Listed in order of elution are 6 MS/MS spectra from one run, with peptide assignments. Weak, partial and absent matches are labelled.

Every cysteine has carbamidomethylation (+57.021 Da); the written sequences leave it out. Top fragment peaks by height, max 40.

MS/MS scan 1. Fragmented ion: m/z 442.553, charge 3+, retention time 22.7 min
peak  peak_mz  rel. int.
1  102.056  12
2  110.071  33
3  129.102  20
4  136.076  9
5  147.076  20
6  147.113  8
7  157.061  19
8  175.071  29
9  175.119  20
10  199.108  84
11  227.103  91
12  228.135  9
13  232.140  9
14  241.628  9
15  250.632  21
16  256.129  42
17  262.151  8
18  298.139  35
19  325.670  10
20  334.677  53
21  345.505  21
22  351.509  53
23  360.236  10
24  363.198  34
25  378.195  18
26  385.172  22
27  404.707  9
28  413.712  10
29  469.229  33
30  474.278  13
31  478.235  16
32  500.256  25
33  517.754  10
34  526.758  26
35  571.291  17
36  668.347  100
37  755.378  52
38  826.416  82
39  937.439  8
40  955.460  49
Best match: TPDGREVNFYK [likely, 75%]
Matched peaks:
mz,ion
147.113,y1
571.291,y4
199.108,b2
755.378,b7
378.195,b7^2
129.102,y1-H2O
147.076,y2-NH3^2
102.056,Imm-E
136.076,Imm-Y

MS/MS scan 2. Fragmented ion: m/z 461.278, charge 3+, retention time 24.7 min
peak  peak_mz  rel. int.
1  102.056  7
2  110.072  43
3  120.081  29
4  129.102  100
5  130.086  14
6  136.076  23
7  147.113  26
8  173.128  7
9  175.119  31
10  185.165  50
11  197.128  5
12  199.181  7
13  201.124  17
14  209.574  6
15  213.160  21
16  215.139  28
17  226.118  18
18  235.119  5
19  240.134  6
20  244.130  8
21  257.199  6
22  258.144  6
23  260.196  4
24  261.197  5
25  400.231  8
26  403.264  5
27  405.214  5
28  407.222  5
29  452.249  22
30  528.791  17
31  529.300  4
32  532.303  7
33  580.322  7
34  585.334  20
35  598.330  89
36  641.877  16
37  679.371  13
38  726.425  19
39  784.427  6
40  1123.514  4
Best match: VLLSDKKPTPQR [confident, 99%]
Elemental formula: C61H108N18O18; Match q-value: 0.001; Species: Homo sapiens
Matched peaks:
mz,ion
175.119,y1
400.231,y3
598.330,y5
726.425,y6
528.791,y9^2
585.334,y10^2
641.877,y11^2
213.160,b2
580.322,y5-H2O
185.165,a2

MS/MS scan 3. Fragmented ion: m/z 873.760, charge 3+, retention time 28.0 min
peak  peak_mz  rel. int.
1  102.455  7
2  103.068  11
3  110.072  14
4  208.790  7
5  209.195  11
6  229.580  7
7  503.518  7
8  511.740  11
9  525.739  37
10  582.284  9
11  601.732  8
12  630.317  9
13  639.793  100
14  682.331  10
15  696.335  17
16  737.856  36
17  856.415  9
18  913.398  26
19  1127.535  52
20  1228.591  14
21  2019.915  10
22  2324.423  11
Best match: SRSHTSEGAHLDITPNSGAAGNSAGPK [probable, 90%]
Elemental formula: C106H171N37O41; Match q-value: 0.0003; Species: Homo sapiens
Matched peaks:
mz,ion
630.317,y7
1127.535,y13
1228.591,y14
913.398,b9
525.739,b10^2
582.284,b11^2
639.793,b12^2
696.335,b13^2
737.856,b14-H2O^2
110.072,Imm-H

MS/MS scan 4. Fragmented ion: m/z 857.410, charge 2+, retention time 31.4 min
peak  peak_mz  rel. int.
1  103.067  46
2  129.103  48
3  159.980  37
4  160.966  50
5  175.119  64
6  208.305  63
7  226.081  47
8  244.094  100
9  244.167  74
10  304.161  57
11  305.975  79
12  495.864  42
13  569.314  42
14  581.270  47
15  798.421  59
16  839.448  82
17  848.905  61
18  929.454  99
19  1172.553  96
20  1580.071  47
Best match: ENLGQGWMTQKHER [confident, 99%]
Elemental formula: C72H112N24O23S; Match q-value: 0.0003; Species: Homo sapiens
Matched peaks:
mz,ion
175.119,y1
304.161,y2
569.314,y4
798.421,y6
929.454,y7
1172.553,y9
244.094,b2
226.081,b2-H2O
581.270,b6-H2O
848.905,parent-NH3^2

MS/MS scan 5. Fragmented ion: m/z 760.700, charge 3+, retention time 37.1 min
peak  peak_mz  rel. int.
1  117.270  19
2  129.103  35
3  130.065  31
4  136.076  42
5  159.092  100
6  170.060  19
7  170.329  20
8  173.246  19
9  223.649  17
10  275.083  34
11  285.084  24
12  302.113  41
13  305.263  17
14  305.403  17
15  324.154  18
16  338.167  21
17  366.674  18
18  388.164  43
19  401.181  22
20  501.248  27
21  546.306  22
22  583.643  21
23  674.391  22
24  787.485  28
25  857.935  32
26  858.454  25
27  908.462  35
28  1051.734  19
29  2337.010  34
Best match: WDYTAQQDQELDIKKNER [probable, 90%]
Elemental formula: C98H150N28O35; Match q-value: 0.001; Species: Homo sapiens
Matched peaks:
mz,ion
546.306,y4
674.391,y5
787.485,y6
857.935,y14^2
908.462,y15^2
302.113,b2
401.181,y3-NH3
136.076,Imm-Y
159.092,Imm-W

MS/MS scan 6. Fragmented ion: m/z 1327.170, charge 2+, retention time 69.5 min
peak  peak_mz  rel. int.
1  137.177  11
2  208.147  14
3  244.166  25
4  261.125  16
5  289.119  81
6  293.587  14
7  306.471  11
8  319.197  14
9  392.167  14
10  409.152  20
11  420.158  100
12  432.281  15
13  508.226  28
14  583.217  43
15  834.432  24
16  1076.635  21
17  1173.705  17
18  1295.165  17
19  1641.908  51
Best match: NFM[+15.9949]VINSVAFDHADPSIFTVLTAK [possible, 60%]
Matched peaks:
mz,ion
319.197,y3
432.281,y4
1076.635,y10
409.152,b3
508.226,b4
1295.165,parent-CH4SO^2

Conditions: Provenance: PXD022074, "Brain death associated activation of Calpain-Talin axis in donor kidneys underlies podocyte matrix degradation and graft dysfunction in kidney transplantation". Sample: Homo sapiens. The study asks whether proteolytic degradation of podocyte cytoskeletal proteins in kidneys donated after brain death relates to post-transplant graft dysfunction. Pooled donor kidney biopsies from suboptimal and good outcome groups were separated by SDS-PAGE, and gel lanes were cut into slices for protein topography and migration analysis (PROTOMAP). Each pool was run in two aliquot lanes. Recorded for this sample: run type: fraction series; material: kidney cortex biopsy, pooled; fraction: gel slice 14. The proteins were cleaved with trypsin. Mass spectrometer used: Q Exactive HF.